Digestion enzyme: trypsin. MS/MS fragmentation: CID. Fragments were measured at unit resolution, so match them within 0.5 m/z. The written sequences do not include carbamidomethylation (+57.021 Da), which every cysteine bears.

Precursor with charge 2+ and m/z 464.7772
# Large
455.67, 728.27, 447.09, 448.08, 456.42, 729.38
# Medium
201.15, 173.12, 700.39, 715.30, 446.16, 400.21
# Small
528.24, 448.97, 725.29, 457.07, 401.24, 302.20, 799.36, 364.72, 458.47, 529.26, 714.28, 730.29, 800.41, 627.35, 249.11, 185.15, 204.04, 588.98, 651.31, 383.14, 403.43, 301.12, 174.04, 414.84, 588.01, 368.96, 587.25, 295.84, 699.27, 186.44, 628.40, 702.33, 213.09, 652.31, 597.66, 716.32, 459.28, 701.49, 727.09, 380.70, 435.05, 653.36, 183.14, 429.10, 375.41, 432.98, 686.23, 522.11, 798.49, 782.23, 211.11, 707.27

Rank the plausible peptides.
TVTVQPVGK 0.99

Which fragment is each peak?
204.04,y2
400.21,y4
528.24,y5
627.35,y6
728.27,y7
201.15,b2
302.20,b3
401.24,b4
725.29,b7
183.14,b2-H2O
173.12,a2
455.67,precursor-H2O^2
729.38,y7 isotope

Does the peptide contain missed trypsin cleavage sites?
No missed sites.